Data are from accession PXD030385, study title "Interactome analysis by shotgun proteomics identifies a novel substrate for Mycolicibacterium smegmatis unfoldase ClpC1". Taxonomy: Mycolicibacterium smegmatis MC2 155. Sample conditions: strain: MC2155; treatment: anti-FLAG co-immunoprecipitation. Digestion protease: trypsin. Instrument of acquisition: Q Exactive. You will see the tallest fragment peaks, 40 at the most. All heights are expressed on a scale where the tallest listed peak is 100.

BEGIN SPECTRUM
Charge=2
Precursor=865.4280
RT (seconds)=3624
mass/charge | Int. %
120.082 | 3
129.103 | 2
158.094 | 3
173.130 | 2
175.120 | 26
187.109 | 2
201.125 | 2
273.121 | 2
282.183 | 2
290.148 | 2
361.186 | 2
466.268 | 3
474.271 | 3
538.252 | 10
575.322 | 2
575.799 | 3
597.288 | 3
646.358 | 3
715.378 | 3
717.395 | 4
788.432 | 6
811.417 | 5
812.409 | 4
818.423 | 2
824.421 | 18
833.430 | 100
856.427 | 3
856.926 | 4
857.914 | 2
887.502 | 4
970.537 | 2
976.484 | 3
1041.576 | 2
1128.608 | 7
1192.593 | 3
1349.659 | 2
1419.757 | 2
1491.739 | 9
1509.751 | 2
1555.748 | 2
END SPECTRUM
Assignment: VSITDSAM(ox)VAAATLADR plus a sodium ion in place of a proton (+21.982 Da), site not determined
Match probability: 0.90
Alternatives: nothing close
From protein: ATP-dependent Clp protease ATP-binding subunit ClpC1 (clpC1, A0R574) | Species: Mycolicibacterium smegmatis | Precursor neutral mass: 1728.841 Da
Interpreted peaks:
158.094  y1-NH3
175.120  y1
187.109  b2
273.121  y2-NH3
282.183  b3-H2O
290.148  y2
361.186  y3
474.271  y4
538.252  b5
575.322  y5
646.358  y6
717.395  y7
788.432  y8
833.430  p-CH4SO++
856.427  p-H2O++
856.926  p-NH3++
887.502  y9
970.537  y10-CH4SO
1041.576  y11-CH4SO
1128.608  y12-CH4SO
1192.593  b13-CH4SO
1491.739  b16-CH4SO
1555.748  b16